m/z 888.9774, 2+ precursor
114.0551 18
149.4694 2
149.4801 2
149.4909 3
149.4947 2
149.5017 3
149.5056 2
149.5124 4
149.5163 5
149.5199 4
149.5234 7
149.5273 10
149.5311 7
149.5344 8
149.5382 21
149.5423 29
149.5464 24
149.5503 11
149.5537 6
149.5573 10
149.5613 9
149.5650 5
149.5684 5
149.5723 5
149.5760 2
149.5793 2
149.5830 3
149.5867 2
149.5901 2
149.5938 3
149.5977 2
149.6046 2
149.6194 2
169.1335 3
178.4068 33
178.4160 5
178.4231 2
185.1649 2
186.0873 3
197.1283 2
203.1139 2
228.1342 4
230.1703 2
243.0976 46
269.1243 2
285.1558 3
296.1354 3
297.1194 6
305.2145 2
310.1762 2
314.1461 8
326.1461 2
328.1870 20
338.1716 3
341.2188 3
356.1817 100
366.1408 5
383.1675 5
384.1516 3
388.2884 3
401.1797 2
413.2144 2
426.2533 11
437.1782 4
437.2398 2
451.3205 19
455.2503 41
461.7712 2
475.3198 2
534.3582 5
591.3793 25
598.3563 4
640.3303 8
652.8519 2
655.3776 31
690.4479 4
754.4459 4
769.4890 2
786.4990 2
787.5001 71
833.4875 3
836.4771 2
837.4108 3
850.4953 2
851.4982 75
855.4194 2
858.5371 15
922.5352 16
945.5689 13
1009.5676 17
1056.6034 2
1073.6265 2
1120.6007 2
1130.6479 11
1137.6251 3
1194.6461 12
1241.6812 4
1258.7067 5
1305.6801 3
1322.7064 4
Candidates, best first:
1. [+42.0106]-AELVQGQSAPVGM[+15.9949]K[+304.2071], probability 99%
Mods: acetylation on the N-terminus, oxidation on M13 and a TMTpro tag on K14; Molecular formula: C70[13C]7H130N18[15N]2O25S; Calculated mass: 1775.9412 Da; Precursor mass error: -0.6 ppm; Share of listed intensity explained: 66%; Taxon: Homo sapiens; Observed mass: 1775.940 Da; Order not shown by the fragments: none
Labelled peaks: 114.0551 (b1), 169.1335 (int. PV-CO), 186.0873 (int. QG), 197.1283 (int. PV), 228.1342 (int. VQ), 243.0976 (b2), 285.1558 (int. VQG), 305.2145 (cleaved tag), 314.1461 (int. QGQ), 328.1870 (a3), 338.1716 (b3-H2O), 341.2188 (int. LVQ), 356.1817 (b3), 401.1797 (int. QGQS), 413.2144 (int. VQGQ), 437.2398 (b4-H2O), 451.3205 (y1), 455.2503 (b4), 534.3582 (y2-CH4SO), 591.3793 (y3-CH4SO), 598.3563 (y2), 640.3303 (b6), 652.8519 (y10-H2O 2+), 655.3776 (y3), 690.4479 (y4-CH4SO), 754.4459 (y4), 787.5001 (y5-CH4SO), 837.4108 (b8-H2O), 851.4982 (y5), 855.4194 (b8), 858.5371 (y6-CH4SO), 922.5352 (y6), 945.5689 (y7-CH4SO), 1009.5676 (y7), 1073.6265 (y8-CH4SO), 1120.6007 (y8-NH3), 1130.6479 (y9-CH4SO), 1137.6251 (y8), 1194.6461 (y9), 1258.7067 (y10-CH4SO), 1305.6801 (y10-NH3), 1322.7064 (y10)

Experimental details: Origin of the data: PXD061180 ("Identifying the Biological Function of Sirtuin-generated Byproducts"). This one is from Homo sapiens. HCT116 NP-40 lysates treated 30 min with 1 mM metabolite or water, heated 48-58 °C, soluble fraction pooled, SP3 trypsin/LysC digestion, TMTpro labelling, basic RP fractionation (12 fractions), nanoLC-MS/MS on Orbitrap Fusion Lumos, HCD MS2. Sample conditions: strain: HCT116; material: cell lysate; extract: soluble fraction after 48-58 °C heat gradient; multiplexed treatments: water control, O-acetyl-ADP-ribose, ADP-ribose, nicotinamide, NAD, AMP (1 mM each). The protease used was trypsin. For these measurements the instrument was Orbitrap Fusion Lumos and fragmentation was done by HCD.